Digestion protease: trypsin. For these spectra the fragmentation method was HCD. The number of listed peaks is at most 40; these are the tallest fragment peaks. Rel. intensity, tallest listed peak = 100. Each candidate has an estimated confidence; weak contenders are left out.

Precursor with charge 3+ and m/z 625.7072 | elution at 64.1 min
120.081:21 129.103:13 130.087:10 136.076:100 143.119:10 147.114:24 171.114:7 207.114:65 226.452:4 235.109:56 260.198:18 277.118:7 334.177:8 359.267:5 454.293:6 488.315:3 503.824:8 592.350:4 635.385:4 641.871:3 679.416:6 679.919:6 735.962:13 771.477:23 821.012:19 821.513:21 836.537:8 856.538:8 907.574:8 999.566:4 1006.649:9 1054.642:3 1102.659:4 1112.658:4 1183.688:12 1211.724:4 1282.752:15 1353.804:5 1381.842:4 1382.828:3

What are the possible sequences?
YAVALVRPVSIAFEVIK
Reliability: very high

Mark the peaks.
imm. F	120.08
y1-H2O	129.10
y1-NH3	130.09
imm. Y	136.08
int. AV-CO	143.12
y1	147.11
int. AV	171.11
a2	207.11
b2	235.11
y2	260.20
int. FE	277.12
b3	334.18
y3	359.27
y4	488.32
y5	635.39
y12 2+	679.42
y12 2+ 13C	679.92
y13 2+	735.96
y14 2+	771.48
y15 2+	821.01
y15 2+ 13C	821.51
y16 2+	856.54
y10	1102.66

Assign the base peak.
The ion imm. Y accounts for m/z 136.076: the immonium ion of tyrosine.

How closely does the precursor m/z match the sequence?
Against the calculated m/z of 625.7083, the error is -1.7 ppm.

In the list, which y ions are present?
y1, y2, y3, y4, y5, y10, y12, y13, y14, y15 and y16.

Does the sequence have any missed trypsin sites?
No missed sites.